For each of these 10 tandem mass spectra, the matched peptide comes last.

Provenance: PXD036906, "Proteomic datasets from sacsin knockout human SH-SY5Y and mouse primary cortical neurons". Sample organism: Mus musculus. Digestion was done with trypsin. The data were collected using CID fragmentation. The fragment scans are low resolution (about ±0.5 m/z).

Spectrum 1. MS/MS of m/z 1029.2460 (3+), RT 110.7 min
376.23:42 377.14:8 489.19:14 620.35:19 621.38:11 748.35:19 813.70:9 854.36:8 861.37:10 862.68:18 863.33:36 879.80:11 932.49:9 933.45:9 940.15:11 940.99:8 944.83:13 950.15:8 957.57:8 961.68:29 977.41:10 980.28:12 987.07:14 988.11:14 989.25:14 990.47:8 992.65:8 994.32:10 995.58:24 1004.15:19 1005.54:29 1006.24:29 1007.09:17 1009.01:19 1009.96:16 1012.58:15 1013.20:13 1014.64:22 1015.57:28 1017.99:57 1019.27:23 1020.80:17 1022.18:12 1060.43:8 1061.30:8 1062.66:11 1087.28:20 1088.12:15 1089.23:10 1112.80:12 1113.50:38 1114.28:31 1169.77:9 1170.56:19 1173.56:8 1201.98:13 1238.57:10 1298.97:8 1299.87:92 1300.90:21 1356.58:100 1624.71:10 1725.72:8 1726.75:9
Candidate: (tmt)-EISQETAVNPVDIVSTLQALQMLK(tmt) (90%)
Formula: C130[13C]8H235N31[15N]2O43S | Calculated monoisotopic mass: 3084.7146 Da | Precursor mass error: +0.5 ppm | Matched intensity: 19%
Assignments:
376.23 42 y1
377.14 8 y1 isotope
489.19 14 y2
620.35 19 y3
621.38 11 none
748.35 19 y4
813.70 9 b13++
854.36 8 none
861.37 10 y5
862.68 18 none
863.33 36 b14++
879.80 11 none
932.49 9 y6
933.45 9 none
940.15 11 none
940.99 8 none
944.83 13 none
950.15 8 none
957.57 8 none
961.68 29 none
977.41 10 none
980.28 12 none
987.07 14 none
988.11 14 none
989.25 14 none
990.47 8 none
992.65 8 none
994.32 10 none
995.58 24 none
1004.15 19 none
1005.54 29 none
1006.24 29 none
1007.09 17 none
1009.01 19 none
1009.96 16 none
1012.58 15 none
1013.20 13 none
1014.64 22 none
1015.57 28 none
1017.99 57 none
1019.27 23 none
1020.80 17 none
1022.18 12 none
1060.43 8 y7
1061.30 8 none
1062.66 11 none
1087.28 20 none
1088.12 15 none
1089.23 10 none
1112.80 12 none
1113.50 38 b19++
1114.28 31 none
1169.77 9 b20++
1170.56 19 none
1173.56 8 y8 or a9
1201.98 13 none
1238.57 10 none
1298.97 8 none
1299.87 92 none
1300.90 21 none
1356.58 100 none
1624.71 10 none
1725.72 8 none
1726.75 9 none

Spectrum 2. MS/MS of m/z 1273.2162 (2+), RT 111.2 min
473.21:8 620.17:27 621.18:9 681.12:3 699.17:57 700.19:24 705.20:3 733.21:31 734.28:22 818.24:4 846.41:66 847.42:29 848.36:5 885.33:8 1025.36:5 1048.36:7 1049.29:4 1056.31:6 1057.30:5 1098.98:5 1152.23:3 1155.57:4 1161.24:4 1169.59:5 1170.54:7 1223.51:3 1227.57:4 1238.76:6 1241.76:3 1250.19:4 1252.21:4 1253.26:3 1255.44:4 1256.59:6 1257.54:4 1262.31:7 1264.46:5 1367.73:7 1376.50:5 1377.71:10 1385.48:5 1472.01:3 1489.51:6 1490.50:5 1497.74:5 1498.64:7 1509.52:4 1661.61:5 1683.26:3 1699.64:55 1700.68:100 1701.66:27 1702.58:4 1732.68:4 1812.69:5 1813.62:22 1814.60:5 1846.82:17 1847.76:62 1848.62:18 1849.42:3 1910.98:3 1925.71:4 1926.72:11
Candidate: (tmt)-TAAFLLPILSQIYADGPGEALR (99%)
Formula: C115[13C]4H190N27[15N]O33 | Calculated monoisotopic mass: 2544.4155 Da | Precursor mass error: +0.9 ppm | Matched intensity: 51%
Assignments:
473.21 8 b3
620.17 27 b4
621.18 9 b4 isotope
681.12 3 y7-H2O
699.17 57 y7
700.19 24 y7 isotope
705.20 3 a5
733.21 31 b5
734.28 22 none
818.24 4 a6
846.41 66 b6
847.42 29 b6 isotope
848.36 5 none
885.33 8 y9
1025.36 5 none
1048.36 7 y10
1049.29 4 y10 isotope
1056.31 6 b8
1057.30 5 none
1098.98 5 none
1152.23 3 none
1155.57 4 none
1161.24 4 none
1169.59 5 b9
1170.54 7 none
1223.51 3 none
1227.57 4 none
1238.76 6 b10-H2O
1241.76 3 none
1250.19 4 none
1252.21 4 none
1253.26 3 none
1255.44 4 none
1256.59 6 b10
1257.54 4 b10 isotope
1262.31 7 none
1264.46 5 none
1367.73 7 b11-NH3
1376.50 5 y13
1377.71 10 none
1385.48 5 none
1472.01 3 none
1489.51 6 y14
1490.50 5 y14 isotope
1497.74 5 b12
1498.64 7 none
1509.52 4 none
1661.61 5 none
1683.26 3 none
1699.64 55 y16
1700.68 100 none
1701.66 27 none
1702.58 4 none
1732.68 4 none
1812.69 5 y17
1813.62 22 none
1814.60 5 none
1846.82 17 b15
1847.76 62 none
1848.62 18 none
1849.42 3 none
1910.98 3 none
1925.71 4 none
1926.72 11 none

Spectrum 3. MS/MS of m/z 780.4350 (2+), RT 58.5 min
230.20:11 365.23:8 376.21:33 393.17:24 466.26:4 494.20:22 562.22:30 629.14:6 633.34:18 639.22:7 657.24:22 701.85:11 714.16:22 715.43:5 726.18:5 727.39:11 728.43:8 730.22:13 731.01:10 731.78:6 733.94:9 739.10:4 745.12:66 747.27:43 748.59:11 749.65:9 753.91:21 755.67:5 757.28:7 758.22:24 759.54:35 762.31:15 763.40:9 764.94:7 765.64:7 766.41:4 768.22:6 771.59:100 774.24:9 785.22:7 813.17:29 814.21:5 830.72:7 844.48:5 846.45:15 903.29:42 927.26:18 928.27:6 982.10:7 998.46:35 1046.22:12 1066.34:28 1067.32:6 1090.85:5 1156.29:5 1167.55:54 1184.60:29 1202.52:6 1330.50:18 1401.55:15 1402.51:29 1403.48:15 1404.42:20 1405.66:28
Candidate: (tmt)-YTYGVNAWK(tmt) (99%)
Formula: C69[13C]8H112N14[15N]2O18 | Calculated monoisotopic mass: 1558.8550 Da | Precursor mass error: +0.3 ppm | Matched intensity: 56%
Assignments:
230.20 11 none
365.23 8 a1
376.21 33 y1
393.17 24 b1
466.26 4 a2
494.20 22 b2
562.22 30 y2
629.14 6 a3
633.34 18 y3
639.22 7 b3-H2O
657.24 22 b3
701.85 11 none
714.16 22 b4
715.43 5 none
726.18 5 none
727.39 11 none
728.43 8 none
730.22 13 y4-NH3
731.01 10 none
731.78 6 none
733.94 9 none
739.10 4 none
745.12 66 none
747.27 43 y4
748.59 11 none
749.65 9 none
753.91 21 none
755.67 5 none
757.28 7 none
758.22 24 none
759.54 35 none
762.31 15 none
763.40 9 none
764.94 7 none
765.64 7 none
766.41 4 none
768.22 6 none
771.59 100 prec-H2O++
774.24 9 none
785.22 7 none
813.17 29 b5
814.21 5 b5 isotope
830.72 7 none
844.48 5 none
846.45 15 y5
903.29 42 y6
927.26 18 b6
928.27 6 b6 isotope
982.10 7 none
998.46 35 b7
1046.22 12 none
1066.34 28 y7
1067.32 6 y7 isotope
1090.85 5 none
1156.29 5 none
1167.55 54 y8
1184.60 29 b8
1202.52 6 none
1330.50 18 none
1401.55 15 none
1402.51 29 none
1403.48 15 none
1404.42 20 none
1405.66 28 none

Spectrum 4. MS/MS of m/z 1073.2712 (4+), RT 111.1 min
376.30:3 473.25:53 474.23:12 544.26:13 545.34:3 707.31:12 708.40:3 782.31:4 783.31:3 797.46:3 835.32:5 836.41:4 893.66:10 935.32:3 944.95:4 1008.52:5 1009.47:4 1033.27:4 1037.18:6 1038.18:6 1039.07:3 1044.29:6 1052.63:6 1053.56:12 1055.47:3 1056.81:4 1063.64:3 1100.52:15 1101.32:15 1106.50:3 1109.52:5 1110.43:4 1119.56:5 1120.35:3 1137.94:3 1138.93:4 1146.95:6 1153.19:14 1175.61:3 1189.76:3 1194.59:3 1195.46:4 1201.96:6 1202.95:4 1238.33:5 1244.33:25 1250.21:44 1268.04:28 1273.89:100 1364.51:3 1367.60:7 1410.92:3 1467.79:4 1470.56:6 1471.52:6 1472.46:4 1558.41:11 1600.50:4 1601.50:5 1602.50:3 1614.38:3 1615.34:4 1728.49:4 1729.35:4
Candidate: (tmt)-SIQYTDAGEYIC(cam)TASNTIGQDSQSMYLEVQYAPK(tmt) (90%)
Formula: C181[13C]8H291N43[15N]2O64S2 | Calculated monoisotopic mass: 4289.0550 Da | Precursor mass error: +0.2 ppm | Matched intensity: 37%
Assignments:
376.30 3 y1
473.25 53 y2
474.23 12 y2 isotope
544.26 13 y3
545.34 3 y3 isotope
707.31 12 y4
708.40 3 y4 isotope
782.31 4 none
783.31 3 none
797.46 3 none
835.32 5 y5
836.41 4 none
893.66 10 none
935.32 3 none
944.95 4 none
1008.52 5 none
1009.47 4 none
1033.27 4 none
1037.18 6 none
1038.18 6 none
1039.07 3 none
1044.29 6 none
1052.63 6 none
1053.56 12 none
1055.47 3 none
1056.81 4 none
1063.64 3 y7
1100.52 15 b18-H2O++
1101.32 15 none
1106.50 3 none
1109.52 5 b18++
1110.43 4 none
1119.56 5 none
1120.35 3 none
1137.94 3 b19++
1138.93 4 none
1146.95 6 none
1153.19 14 none
1175.61 3 none
1189.76 3 none
1194.59 3 b9
1195.46 4 none
1201.96 6 b20++
1202.95 4 none
1238.33 5 none
1244.33 25 y20++
1250.21 44 b21-H2O++
1268.04 28 none
1273.89 100 none
1364.51 3 none
1367.60 7 none
1410.92 3 none
1467.79 4 none
1470.56 6 none
1471.52 6 none
1472.46 4 none
1558.41 11 none
1600.50 4 none
1601.50 5 none
1602.50 3 none
1614.38 3 b27++
1615.34 4 none
1728.49 4 none
1729.35 4 none

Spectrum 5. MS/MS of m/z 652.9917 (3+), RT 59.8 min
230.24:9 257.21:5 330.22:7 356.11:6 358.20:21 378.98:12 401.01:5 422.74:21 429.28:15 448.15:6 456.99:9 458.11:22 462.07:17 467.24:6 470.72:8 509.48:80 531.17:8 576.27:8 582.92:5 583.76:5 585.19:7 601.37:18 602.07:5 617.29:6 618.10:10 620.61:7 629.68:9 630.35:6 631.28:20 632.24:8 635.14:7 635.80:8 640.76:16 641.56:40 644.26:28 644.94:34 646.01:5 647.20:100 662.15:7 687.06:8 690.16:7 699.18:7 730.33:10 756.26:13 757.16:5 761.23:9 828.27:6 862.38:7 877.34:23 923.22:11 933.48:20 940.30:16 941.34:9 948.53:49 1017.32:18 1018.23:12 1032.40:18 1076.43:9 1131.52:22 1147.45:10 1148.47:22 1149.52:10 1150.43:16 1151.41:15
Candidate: (tmt)-QVQNGPSPEEMDIQR (98%)
Formula: C78[13C]4H134N23[15N]O29S | Calculated monoisotopic mass: 1955.9574 Da | Precursor mass error: -2.1 ppm | Matched intensity: 44%
Assignments:
230.24 9 none
257.21 5 none
330.22 7 a1
356.11 6 none
358.20 21 b1
378.98 12 none
401.01 5 none
422.74 21 none
429.28 15 a2
448.15 6 none
456.99 9 b2
458.11 22 none
462.07 17 none
467.24 6 none
470.72 8 b7++
509.48 80 y8++
531.17 8 y4
576.27 8 none
582.92 5 none
583.76 5 none
585.19 7 b3
601.37 18 y10++
602.07 5 none
617.29 6 none
618.10 10 none
620.61 7 none
629.68 9 y11++
630.35 6 none
631.28 20 none
632.24 8 none
635.14 7 none
635.80 8 none
640.76 16 none
641.56 40 none
644.26 28 y5-H2O
644.94 34 none
646.01 5 none
647.20 100 prec-H2O+++
662.15 7 y5
687.06 8 none
690.16 7 none
699.18 7 b4
730.33 10 none
756.26 13 b5
757.16 5 b5 isotope
761.23 9 none
828.27 6 none
862.38 7 none
877.34 23 none
923.22 11 none
933.48 20 none
940.30 16 b7
941.34 9 b7 isotope
948.53 49 none
1017.32 18 y8
1018.23 12 y8 isotope
1032.40 18 none
1076.43 9 none
1131.52 22 none
1147.45 10 none
1148.47 22 b9-H2O
1149.52 10 b9-H2O isotope
1150.43 16 none
1151.41 15 none

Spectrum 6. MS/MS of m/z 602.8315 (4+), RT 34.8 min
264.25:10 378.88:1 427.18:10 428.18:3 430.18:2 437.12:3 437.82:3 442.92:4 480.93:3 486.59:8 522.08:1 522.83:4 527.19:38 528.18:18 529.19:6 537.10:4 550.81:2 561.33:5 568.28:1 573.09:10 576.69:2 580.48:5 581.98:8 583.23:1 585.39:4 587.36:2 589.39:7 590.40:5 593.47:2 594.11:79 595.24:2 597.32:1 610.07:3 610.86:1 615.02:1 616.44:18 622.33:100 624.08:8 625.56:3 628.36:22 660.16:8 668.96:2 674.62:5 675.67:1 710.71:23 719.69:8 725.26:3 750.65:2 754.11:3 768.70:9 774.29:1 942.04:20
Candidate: (tmt)-ASVASEVSTTSSTSK(tmt)PPTGR (99%)
Formula: C95[13C]8H176N26[15N]2O37 | Calculated monoisotopic mass: 2407.2960 Da | Precursor mass error: +0.4 ppm | Matched intensity: 29%
Assignments:
264.25 10 y5++
378.88 1 none
427.18 10 none
428.18 3 none
430.18 2 none
437.12 3 none
437.82 3 none
442.92 4 y6++
480.93 3 none
486.59 8 y7++
522.08 1 none
522.83 4 none
527.19 38 y5
528.18 18 y5 isotope
529.19 6 none
537.10 4 none
550.81 2 none
561.33 5 none
568.28 1 none
573.09 10 b10-H2O++
576.69 2 none
580.48 5 y9++
581.98 8 b10++
583.23 1 none
585.39 4 none
587.36 2 none
589.39 7 none
590.40 5 none
593.47 2 none
594.11 79 none
595.24 2 none
597.32 1 none
610.07 3 none
610.86 1 none
615.02 1 none
616.44 18 b11-H2O++
622.33 100 none
624.08 8 y10++
625.56 3 b11++
628.36 22 none
660.16 8 b12-H2O++
668.96 2 none
674.62 5 none
675.67 1 none
710.71 23 none
719.69 8 none
725.26 3 none
750.65 2 none
754.11 3 none
768.70 9 y13++
774.29 1 none
942.04 20 none

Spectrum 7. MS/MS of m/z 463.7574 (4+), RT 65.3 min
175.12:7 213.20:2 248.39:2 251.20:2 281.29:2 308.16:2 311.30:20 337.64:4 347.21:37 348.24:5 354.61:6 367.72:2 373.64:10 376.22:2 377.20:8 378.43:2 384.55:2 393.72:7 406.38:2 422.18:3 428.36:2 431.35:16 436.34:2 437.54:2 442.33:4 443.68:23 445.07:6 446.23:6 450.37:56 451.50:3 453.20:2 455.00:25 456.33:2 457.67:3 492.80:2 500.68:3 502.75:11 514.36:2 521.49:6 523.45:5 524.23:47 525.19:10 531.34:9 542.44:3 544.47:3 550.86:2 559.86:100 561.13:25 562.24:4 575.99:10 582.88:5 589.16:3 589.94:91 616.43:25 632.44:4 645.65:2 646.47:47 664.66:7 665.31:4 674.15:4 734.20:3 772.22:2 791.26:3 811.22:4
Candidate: (tmt)-FFPLGHIHIVDGDR (99%)
Formula: C84[13C]4H131N22[15N]O21 | Calculated monoisotopic mass: 1850.9994 Da | Precursor mass error: +0.6 ppm | Matched intensity: 68%
Assignments:
175.12 7 y1
213.20 2 none
248.39 2 none
251.20 2 none
281.29 2 none
308.16 2 none
311.30 20 b3++
337.64 4 y6++
347.21 37 y3
348.24 5 none
354.61 6 none
367.72 2 none
373.64 10 y10+++
376.22 2 none
377.20 8 b1
378.43 2 none
384.55 2 none
393.72 7 none
406.38 2 none
422.18 3 none
428.36 2 none
431.35 16 b9+++
436.34 2 none
437.54 2 none
442.33 4 none
443.68 23 y12+++
445.07 6 none
446.23 6 none
450.37 56 none
451.50 3 none
453.20 2 none
455.00 25 none
456.33 2 none
457.67 3 none
492.80 2 none
500.68 3 none
502.75 11 b11+++
514.36 2 none
521.49 6 none
523.45 5 none
524.23 47 b2
525.19 10 b2 isotope
531.34 9 y9++
542.44 3 none
544.47 3 none
550.86 2 none
559.86 100 y10++
561.13 25 y5
562.24 4 y5 isotope
575.99 10 none
582.88 5 none
589.16 3 none
589.94 91 b8++
616.43 25 y11++
632.44 4 none
645.65 2 none
646.47 47 b9++
664.66 7 none
665.31 4 none
674.15 4 none
734.20 3 none
772.22 2 none
791.26 3 none
811.22 4 none

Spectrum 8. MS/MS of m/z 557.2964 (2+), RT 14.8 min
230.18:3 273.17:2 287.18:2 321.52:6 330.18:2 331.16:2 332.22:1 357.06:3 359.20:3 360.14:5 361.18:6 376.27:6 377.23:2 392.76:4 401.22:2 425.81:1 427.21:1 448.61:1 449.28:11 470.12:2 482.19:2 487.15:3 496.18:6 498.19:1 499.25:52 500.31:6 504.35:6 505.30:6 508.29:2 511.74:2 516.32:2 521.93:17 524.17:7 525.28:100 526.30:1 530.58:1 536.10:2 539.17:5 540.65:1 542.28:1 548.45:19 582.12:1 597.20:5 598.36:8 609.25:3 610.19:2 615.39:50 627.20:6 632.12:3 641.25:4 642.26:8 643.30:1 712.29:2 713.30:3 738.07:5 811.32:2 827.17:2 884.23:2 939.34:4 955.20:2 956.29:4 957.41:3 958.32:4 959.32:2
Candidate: (tmt)-GPDQPSGAR (95%)
Formula: C43[13C]4H77N14[15N]O16 | Calculated monoisotopic mass: 1112.5777 Da | Precursor mass error: +0.5 ppm | Matched intensity: 36%
Assignments:
230.18 3 none
273.17 2 none
287.18 2 none
321.52 6 none
330.18 2 none
331.16 2 none
332.22 1 none
357.06 3 none
359.20 3 none
360.14 5 none
361.18 6 none
376.27 6 none
377.23 2 none
392.76 4 none
401.22 2 none
425.81 1 none
427.21 1 none
448.61 1 none
449.28 11 none
470.12 2 y5-NH3
482.19 2 none
487.15 3 y5
496.18 6 none
498.19 1 none
499.25 52 b3
500.31 6 b3 isotope
504.35 6 none
505.30 6 none
508.29 2 none
511.74 2 none
516.32 2 none
521.93 17 none
524.17 7 none
525.28 100 none
526.30 1 none
530.58 1 none
536.10 2 none
539.17 5 none
540.65 1 none
542.28 1 none
548.45 19 prec-H2O++
582.12 1 none
597.20 5 y6-H2O
598.36 8 none
609.25 3 b4-H2O
610.19 2 none
615.39 50 y6
627.20 6 b4
632.12 3 none
641.25 4 none
642.26 8 none
643.30 1 none
712.29 2 y7-H2O
713.30 3 y7-NH3
738.07 5 none
811.32 2 none
827.17 2 none
884.23 2 none
939.34 4 b8
955.20 2 none
956.29 4 none
957.41 3 none
958.32 4 none
959.32 2 none

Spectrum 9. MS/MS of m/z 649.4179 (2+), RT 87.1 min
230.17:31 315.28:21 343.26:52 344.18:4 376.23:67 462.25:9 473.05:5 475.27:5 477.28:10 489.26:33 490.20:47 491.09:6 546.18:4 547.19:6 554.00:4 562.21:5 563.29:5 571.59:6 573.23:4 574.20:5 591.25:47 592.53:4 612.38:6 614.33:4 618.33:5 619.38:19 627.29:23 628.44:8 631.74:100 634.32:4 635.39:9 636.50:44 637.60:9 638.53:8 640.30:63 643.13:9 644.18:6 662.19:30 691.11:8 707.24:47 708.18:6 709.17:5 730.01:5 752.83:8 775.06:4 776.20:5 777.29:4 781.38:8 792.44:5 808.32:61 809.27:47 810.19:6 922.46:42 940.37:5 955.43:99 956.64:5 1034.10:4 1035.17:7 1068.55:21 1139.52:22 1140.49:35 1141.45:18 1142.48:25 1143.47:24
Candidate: (tmt)-LFTAFIK(tmt) (99%)
Formula: C59[13C]8H106N10[15N]2O13 | Calculated monoisotopic mass: 1296.8211 Da | Precursor mass error: +0.1 ppm | Matched intensity: 58%
Assignments:
230.17 31 none
315.28 21 a1
343.26 52 b1
344.18 4 none
376.23 67 y1
462.25 9 a2
473.05 5 none
475.27 5 none
477.28 10 none
489.26 33 y2
490.20 47 b2
491.09 6 b2 isotope
546.18 4 none
547.19 6 none
554.00 4 none
562.21 5 none
563.29 5 none
571.59 6 none
573.23 4 b3-H2O
574.20 5 none
591.25 47 b3
592.53 4 none
612.38 6 none
614.33 4 none
618.33 5 y3-H2O
619.38 19 y3-NH3
627.29 23 none
628.44 8 none
631.74 100 none
634.32 4 a4
635.39 9 none
636.50 44 y3
637.60 9 y3 isotope
638.53 8 none
640.30 63 prec-H2O++
643.13 9 none
644.18 6 none
662.19 30 b4
691.11 8 none
707.24 47 y4
708.18 6 y4 isotope
709.17 5 none
730.01 5 none
752.83 8 none
775.06 4 none
776.20 5 none
777.29 4 none
781.38 8 a5
792.44 5 none
808.32 61 y5
809.27 47 none
810.19 6 none
922.46 42 b6
940.37 5 none
955.43 99 y6
956.64 5 none
1034.10 4 none
1035.17 7 none
1068.55 21 none
1139.52 22 none
1140.49 35 none
1141.45 18 none
1142.48 25 none
1143.47 24 none

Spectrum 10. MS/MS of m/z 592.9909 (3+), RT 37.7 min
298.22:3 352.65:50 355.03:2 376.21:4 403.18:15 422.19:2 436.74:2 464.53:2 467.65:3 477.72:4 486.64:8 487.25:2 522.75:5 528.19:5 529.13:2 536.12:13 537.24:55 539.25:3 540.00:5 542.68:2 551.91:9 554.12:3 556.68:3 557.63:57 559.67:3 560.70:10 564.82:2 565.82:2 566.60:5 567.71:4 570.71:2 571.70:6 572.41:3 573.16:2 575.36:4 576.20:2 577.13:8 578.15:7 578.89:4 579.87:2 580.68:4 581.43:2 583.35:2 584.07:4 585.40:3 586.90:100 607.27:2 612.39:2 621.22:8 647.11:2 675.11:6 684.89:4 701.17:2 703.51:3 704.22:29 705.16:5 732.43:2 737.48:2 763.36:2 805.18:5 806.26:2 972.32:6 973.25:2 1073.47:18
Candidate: (tmt)-SISGTPAETPAC(cam)K(tmt) (99%)
Formula: C70[13C]8H131N17[15N]2O25S | Calculated monoisotopic mass: 1775.9493 Da | Precursor mass error: +0.9 ppm | Matched intensity: 64%
Assignments:
298.22 3 none
352.65 50 y4++
355.03 2 none
376.21 4 y1
403.18 15 y5++
422.19 2 none
436.74 2 none
464.53 2 none
467.65 3 y6++
477.72 4 none
486.64 8 b8++
487.25 2 none
522.75 5 none
528.19 5 none
529.13 2 none
536.12 13 y2
537.24 55 b9++
539.25 3 none
540.00 5 none
542.68 2 none
551.91 9 y8++
554.12 3 none
556.68 3 none
557.63 57 none
559.67 3 none
560.70 10 none
564.82 2 none
565.82 2 none
566.60 5 none
567.71 4 none
570.71 2 none
571.70 6 none
572.41 3 none
573.16 2 none
575.36 4 none
576.20 2 none
577.13 8 b10-H2O++ or b10-NH3++
578.15 7 none
578.89 4 none
579.87 2 none
580.68 4 none
581.43 2 none
583.35 2 none
584.07 4 none
585.40 3 none
586.90 100 prec-H2O+++
607.27 2 y3
612.39 2 none
621.22 8 b11++
647.11 2 none
675.11 6 b5
684.89 4 none
701.17 2 none
703.51 3 none
704.22 29 y4
705.16 5 y4 isotope
732.43 2 none
737.48 2 none
763.36 2 none
805.18 5 y5
806.26 2 y5 isotope
972.32 6 b8
973.25 2 b8 isotope
1073.47 18 b9